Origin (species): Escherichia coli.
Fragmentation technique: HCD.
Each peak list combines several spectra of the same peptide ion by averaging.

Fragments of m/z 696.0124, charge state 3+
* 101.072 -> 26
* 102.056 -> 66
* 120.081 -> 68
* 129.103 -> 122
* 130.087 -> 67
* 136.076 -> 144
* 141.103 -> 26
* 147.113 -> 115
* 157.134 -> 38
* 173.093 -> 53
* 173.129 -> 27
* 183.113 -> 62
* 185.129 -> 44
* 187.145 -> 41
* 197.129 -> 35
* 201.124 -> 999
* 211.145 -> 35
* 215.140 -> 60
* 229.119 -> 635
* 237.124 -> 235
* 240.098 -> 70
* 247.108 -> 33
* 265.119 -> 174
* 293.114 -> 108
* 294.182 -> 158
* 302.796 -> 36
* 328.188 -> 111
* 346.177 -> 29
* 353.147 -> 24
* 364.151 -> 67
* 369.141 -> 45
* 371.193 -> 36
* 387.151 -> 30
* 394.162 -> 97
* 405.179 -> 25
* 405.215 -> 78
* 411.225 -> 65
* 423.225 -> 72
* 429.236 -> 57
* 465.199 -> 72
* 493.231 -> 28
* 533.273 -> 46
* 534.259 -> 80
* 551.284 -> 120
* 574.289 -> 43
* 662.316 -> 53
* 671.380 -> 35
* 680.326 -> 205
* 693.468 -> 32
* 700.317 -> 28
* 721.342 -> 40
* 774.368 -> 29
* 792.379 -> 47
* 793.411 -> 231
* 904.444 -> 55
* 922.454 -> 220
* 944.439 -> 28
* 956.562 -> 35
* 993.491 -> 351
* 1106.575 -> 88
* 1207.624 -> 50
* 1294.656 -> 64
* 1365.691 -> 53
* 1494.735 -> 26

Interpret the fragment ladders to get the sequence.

Precursor m/z 696.0124, charge 3+, neutral mass 2085.015 Da.

y series | from C-terminus | start H2O + H+ (19.018):
y1 147.113: +128.095 = K
y2 294.182: +147.069 = F
y3 423.225: +129.043 = E
y4 551.284: +128.059 = Q
y5 680.326: +129.042 = E
y6 793.411: +113.085 = L/I
y7 922.454: +129.043 = E
y8 993.491: +71.037 = A
y9 1106.575: +113.084 = L/I
y10 1207.624: +101.049 = T
y11 1294.656: +87.032 = S
y12 1365.691: +71.035 = A
y13 1494.735: +129.044 = E
Step from the final y ion to the whole peptide (MH+): 591.29 = a stretch of undetermined residues

The b series goes from the N-terminus, and its starting value is a proton (1.007):
b2 229.119: +228.112 = perhaps D + L/I, or E + V, or M + P (order unknown)
b3 328.188: +99.069 = V
b4 429.236: +101.048 = T
b6 721.342: +292.106 = perhaps E + Y (order unknown)
b7 792.379: +71.037 = A

Across the two ladders, b 429.236 to the complement of y 1494.735: 163.06 = Y

From these steps alone: (228.112 Da)VTYEASTLAELEQEFK. Leu and Ile weigh the same, so both are written L.

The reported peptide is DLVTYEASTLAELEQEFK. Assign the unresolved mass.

228.112 = DL (calculated 228.111)
Its calculated mass is 2085.015 Da, and the precursor gives 2085.015.

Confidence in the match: almost certain, 99%
Fragment matches:
147.11: y1
294.18: y2
423.23: y3
551.28: y4
680.33: y5
793.41: y6
922.45: y7
993.49: y8
1106.58: y9
1207.62: y10
1294.66: y11
1365.69: y12
1494.74: y13
229.12: b2
328.19: b3
429.24: b4
721.34: b6
792.38: b7
129.10: y1-H2O
130.09: y1-NH3
405.22: y3-H2O
533.27: y4-H2O
534.26: y4-NH3
662.32: y5-H2O
904.44: y7-H2O
411.23: b4-H2O
574.29: b5-H2O
774.37: b7-H2O
201.12: a2
157.13: int(LA-CO)
185.13: int(LA)
187.15: int(TL-CO)
197.13: int(TL-H2O)
215.14: int(TL)
237.12: int(TY-CO)
247.11: int(TY-H2O)
265.12: int(TY)
293.11: int(YE)
364.15: int(YEA)
369.14: int(EQE-H2O)
371.19: int(LEQ)
387.15: int(EQE)
394.16: int(TYE)
405.18: int(QEF)
465.20: int(TYEA)
493.23: int(VTYE)
101.07: immonium Q
102.06: immonium E
120.08: immonium F
136.08: immonium Y